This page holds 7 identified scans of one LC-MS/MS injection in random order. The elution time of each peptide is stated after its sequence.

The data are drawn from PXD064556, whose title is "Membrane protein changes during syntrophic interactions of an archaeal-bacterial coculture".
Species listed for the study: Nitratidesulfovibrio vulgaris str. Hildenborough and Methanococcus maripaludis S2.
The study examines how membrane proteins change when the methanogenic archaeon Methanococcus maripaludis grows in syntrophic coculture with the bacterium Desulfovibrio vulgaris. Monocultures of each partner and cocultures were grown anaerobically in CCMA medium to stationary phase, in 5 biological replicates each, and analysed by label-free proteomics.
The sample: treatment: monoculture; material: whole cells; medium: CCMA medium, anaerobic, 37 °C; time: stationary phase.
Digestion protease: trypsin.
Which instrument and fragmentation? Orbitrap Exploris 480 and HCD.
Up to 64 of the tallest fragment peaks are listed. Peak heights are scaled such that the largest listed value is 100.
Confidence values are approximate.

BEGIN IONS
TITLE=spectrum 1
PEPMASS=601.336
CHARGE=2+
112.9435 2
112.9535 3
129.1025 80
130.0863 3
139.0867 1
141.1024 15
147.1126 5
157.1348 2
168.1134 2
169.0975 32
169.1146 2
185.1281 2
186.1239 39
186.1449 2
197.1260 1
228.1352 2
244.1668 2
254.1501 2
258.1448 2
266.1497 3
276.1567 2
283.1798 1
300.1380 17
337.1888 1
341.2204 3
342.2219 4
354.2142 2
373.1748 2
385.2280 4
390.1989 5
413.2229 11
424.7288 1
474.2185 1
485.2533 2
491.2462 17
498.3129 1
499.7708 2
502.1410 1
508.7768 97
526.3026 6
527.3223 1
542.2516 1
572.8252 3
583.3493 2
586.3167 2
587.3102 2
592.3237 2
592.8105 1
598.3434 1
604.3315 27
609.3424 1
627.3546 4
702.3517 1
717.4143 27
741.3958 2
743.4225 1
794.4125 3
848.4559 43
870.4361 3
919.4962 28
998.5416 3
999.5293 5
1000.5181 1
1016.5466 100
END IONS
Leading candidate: GKPAMILTNEK [99%]
Ions assigned: 147.11: y1 +K, 276.16: y2 +E, 390.20: y3 +N, 491.25: y4 +T, 604.33: y5 +L, 717.41: y6 +I, 848.46: y7 +M, 424.73: y7²⁺, 919.50: y8 +A, 1016.55: y9 +P, 508.78: y9²⁺, 572.83: y10²⁺ +K, 186.12: b2 +GK, 283.18: b3 +P, 354.21: b4 +A, 485.25: b5 +M, 598.34: b6 +I, 129.10: y1-H2O, 130.09: y1-NH3, 258.14: y2-H2O, 373.17: y3-NH3, 474.22: y4-NH3, 586.32: y5-H2O, 587.31: y5-NH3, 998.54: y9-H2O, 999.53: y9-NH3, 499.77: y9-H2O²⁺, 168.11: b2-H2O, 169.10: b2-NH3, 266.15: b3-NH3, 337.19: b4-NH3, 592.32: precursor-H2O²⁺, 300.14: int. PAM, 413.22: int. PAMI, 627.35: int. PAMILT
RT: 13.9 min

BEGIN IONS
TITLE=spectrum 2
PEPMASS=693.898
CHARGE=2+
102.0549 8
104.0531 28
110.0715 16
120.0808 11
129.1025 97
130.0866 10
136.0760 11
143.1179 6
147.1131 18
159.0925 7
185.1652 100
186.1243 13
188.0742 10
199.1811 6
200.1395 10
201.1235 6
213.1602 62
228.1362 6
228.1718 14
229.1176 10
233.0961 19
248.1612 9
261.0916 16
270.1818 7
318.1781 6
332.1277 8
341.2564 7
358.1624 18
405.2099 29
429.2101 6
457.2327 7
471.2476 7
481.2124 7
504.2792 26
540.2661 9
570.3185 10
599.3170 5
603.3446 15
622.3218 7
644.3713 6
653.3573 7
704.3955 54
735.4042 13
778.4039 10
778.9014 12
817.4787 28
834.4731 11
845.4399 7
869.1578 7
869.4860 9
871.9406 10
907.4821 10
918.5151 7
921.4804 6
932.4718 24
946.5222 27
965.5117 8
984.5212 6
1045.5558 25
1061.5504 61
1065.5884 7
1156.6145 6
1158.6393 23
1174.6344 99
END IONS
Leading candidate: VILDEITVVSGNK [99%]
Ions assigned: 147.11: y1 +K, 318.18: y3 +GN, 405.21: y4 +S, 504.28: y5 +V, 603.34: y6 +V, 704.40: y7 +T, 817.48: y8 +I, 946.52: y9 +E, 1061.55: y10 +D, 1174.63: y11 +L, 213.16: b2 +VI, 570.32: b5 +LDE, 129.10: y1-H2O, 130.09: y1-NH3, 1156.61: y11-H2O, 185.17: a2, 201.12: int. TV, 229.12: int. LD, 358.16: int. LDE, 471.25: int. ILDE, 102.05: imm E
Probable second peptide in the scan: VKIISEIEEIGR, charge 2, m/z 693.41; its peaks: 228.17: b2, 341.26: b3, 845.44: y7, 932.47: y8, 1045.56: y9, 1158.64: y10
RT: 30.0 min

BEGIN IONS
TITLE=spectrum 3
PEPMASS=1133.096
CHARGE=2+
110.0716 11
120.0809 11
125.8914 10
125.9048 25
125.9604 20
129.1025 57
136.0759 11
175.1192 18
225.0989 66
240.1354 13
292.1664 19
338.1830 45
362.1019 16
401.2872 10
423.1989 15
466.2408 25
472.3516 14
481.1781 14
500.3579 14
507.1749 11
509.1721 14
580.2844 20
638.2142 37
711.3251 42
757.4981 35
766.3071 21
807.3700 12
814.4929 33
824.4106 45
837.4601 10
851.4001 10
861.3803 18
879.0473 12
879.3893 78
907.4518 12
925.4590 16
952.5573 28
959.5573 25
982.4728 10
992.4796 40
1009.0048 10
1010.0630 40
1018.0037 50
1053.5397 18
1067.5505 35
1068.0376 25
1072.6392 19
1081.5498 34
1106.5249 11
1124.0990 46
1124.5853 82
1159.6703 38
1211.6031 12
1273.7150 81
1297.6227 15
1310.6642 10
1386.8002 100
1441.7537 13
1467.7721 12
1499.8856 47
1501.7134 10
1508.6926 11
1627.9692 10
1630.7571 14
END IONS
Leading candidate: MDDFEKIINSLSDKEVILR [99%]
Ions assigned: 175.12: y1 +R, 401.29: y3 +IL, 500.36: y4 +V, 757.50: y6 +KE, 959.56: y8 +SD, 1072.64: y9 +L, 1159.67: y10 +S, 1273.72: y11 +N, 1386.80: y12 +I, 1499.89: y13 +I, 1627.97: y14 +K, 814.49: y14²⁺, 952.56: y16²⁺ +FE, 1010.06: y17²⁺ +D, 362.10: b3 +MDD, 509.17: b4 +F, 638.21: b5 +E, 766.31: b6 +K, 879.39: b7 +I, 992.48: b8 +I, 1106.52: b9 +N, 1508.69: b13, 861.38: b7-H2O, 481.18: a4, 851.40: a7, 1124.10: precursor-H2O²⁺, 1124.59: precursor-NH3²⁺, 507.17: int. DDFE, 120.08: imm F
RT: 42.7 min

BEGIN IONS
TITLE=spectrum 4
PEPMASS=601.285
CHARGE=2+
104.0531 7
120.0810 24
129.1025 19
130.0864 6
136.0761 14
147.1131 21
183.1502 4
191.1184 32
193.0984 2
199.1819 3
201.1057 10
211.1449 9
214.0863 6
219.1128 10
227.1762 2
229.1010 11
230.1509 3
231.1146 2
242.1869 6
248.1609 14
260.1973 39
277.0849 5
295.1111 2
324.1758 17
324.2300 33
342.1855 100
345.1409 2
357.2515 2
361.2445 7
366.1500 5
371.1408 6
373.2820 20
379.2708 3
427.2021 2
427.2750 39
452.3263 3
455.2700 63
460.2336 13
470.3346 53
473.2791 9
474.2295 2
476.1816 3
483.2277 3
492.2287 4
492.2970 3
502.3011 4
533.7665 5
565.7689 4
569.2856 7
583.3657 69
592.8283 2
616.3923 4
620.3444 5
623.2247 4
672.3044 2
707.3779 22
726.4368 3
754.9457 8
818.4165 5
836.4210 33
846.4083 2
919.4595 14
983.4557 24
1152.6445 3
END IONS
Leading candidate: AFM[Oxidation]ESQMITK [99%]
Ions assigned: 147.11: y1 +K, 248.16: y2 +T, 361.24: y3 +I, 620.34: y5 +QM, 707.38: y6 +S, 836.42: y7 +E, 983.46: y8 +M[Oxidation], 492.23: y8²⁺, 565.77: y9²⁺ +F, 219.11: b2 +AF, 366.15: b3 +M[Oxidation], 129.10: y1-H2O, 130.09: y1-NH3, 230.15: y2-H2O, 818.42: y7-H2O, 919.46: y8-CH4SO, 460.23: y8-CH4SO²⁺, 483.23: y8-H2O²⁺, 533.77: y9-CH4SO²⁺, 201.11: b2-H2O, 191.12: a2, 569.29: precursor-CH4SO²⁺, 345.14: int. ESQ, 476.18: int. ESQM, 104.05: imm M, 120.08: imm F
RT: 18.5 min

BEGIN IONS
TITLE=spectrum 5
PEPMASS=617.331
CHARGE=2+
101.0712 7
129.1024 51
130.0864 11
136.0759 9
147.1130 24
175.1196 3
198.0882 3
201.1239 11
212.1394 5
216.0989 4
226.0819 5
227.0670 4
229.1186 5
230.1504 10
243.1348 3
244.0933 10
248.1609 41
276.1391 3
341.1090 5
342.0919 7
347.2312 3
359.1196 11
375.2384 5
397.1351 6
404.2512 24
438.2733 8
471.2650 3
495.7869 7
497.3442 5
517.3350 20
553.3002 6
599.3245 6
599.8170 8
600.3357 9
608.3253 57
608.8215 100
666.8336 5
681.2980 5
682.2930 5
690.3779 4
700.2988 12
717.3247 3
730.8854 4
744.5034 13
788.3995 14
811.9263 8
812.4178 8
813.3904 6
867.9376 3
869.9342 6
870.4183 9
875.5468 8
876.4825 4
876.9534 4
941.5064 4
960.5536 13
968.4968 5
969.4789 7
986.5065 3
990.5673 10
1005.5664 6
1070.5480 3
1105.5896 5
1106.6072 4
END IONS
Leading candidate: QDDMKVIGVTK [99%]
Ions assigned: 147.11: y1 +K, 248.16: y2 +T, 347.23: y3 +V, 404.25: y4 +G, 517.34: y5 +I, 744.50: y7 +KV, 875.55: y8 +M, 438.27: y8²⁺, 990.57: y9 +D, 495.79: y9²⁺, 1105.59: y10 +D, 553.30: y10²⁺, 244.09: b2 +QD, 359.12: b3 +D, 717.32: b6 +MKV, 986.51: b9 +IGV, 129.10: y1-H2O, 130.09: y1-NH3, 230.15: y2-H2O, 226.08: b2-H2O, 227.07: b2-NH3, 341.11: b3-H2O, 342.09: b3-NH3, 700.30: b6-NH3, 813.39: b7-NH3, 968.50: b9-H2O, 969.48: b9-NH3, 101.07: a1, 216.10: a2, 608.33: precursor-H2O²⁺, 608.82: precursor-NH3²⁺, 201.12: int. VT
RT: 15.9 min

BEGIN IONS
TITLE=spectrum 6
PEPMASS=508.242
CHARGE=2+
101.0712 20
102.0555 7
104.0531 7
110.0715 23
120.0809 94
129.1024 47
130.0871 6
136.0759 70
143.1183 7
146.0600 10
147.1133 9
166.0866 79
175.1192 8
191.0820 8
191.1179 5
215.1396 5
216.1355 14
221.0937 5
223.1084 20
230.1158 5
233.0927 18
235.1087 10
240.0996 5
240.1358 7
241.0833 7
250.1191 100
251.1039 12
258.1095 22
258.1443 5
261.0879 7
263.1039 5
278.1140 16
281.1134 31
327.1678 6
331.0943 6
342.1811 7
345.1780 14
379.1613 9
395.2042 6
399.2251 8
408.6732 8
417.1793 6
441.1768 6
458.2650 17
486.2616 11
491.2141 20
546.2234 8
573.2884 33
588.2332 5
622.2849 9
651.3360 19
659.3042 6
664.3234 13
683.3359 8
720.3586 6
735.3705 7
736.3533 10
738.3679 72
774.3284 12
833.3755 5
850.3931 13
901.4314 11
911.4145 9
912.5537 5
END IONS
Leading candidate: NYSKELDF [99%]
Ions assigned: 166.09: y1 +F, 281.11: y2 +D, 651.34: y5 +KEL, 738.37: y6 +S, 901.43: y7 +Y, 278.11: b2 +NY, 622.28: b5 +SKE, 735.37: b6 +L, 850.39: b7 +D, 263.10: y2-H2O, 720.36: y6-H2O, 261.09: b2-NH3, 833.38: b7-NH3, 250.12: a2, 216.14: int. SK, 223.11: int. YS-CO, 233.09: int. YS-H2O, 240.14: int. KE-H2O, 251.10: int. YS, 258.14: int. KE, 327.17: int. SKE-H2O, 345.18: int. SKE, 458.27: int. SKEL, 102.06: imm E, 120.08: imm F, 136.08: imm Y
RT: 25.8 min

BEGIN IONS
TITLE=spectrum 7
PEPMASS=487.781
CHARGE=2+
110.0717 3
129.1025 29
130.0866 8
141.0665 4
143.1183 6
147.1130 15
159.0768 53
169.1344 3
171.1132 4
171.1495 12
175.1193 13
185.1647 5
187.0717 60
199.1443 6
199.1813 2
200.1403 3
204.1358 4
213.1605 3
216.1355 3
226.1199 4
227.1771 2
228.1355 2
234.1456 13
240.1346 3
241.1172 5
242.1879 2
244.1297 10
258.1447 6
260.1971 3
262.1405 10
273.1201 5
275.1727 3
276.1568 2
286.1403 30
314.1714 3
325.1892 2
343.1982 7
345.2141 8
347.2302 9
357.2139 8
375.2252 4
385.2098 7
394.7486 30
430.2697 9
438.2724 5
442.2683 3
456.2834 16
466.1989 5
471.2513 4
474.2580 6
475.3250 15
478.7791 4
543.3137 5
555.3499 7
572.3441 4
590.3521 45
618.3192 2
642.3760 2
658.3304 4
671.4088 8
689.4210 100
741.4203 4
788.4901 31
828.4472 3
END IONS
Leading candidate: DAVVDKISK [99%]
Ions assigned: 147.11: y1 +K, 234.15: y2 +S, 347.23: y3 +I, 475.33: y4 +K, 590.35: y5 +D, 689.42: y6 +V, 345.21: y6²⁺, 788.49: y7 +V, 394.75: y7²⁺, 430.27: y8²⁺ +A, 187.07: b2 +DA, 286.14: b3 +V, 385.21: b4 +V, 741.42: b7 +DKI, 828.45: b8 +S, 129.10: y1-H2O, 130.09: y1-NH3, 216.14: y2-H2O, 572.34: y5-H2O, 671.41: y6-H2O, 159.08: a2, 258.14: a3, 357.21: a4, 478.78: precursor-H2O²⁺, 143.12: int. AV-CO, 171.11: int. AV, 171.15: int. VV-CO, 199.14: int. VV, 242.19: int. KI, 244.13: int. DK, 314.17: int. VVD, 343.20: int. VDK, 442.27: int. VVDK, 456.28: int. VDKI
RT: 11.2 min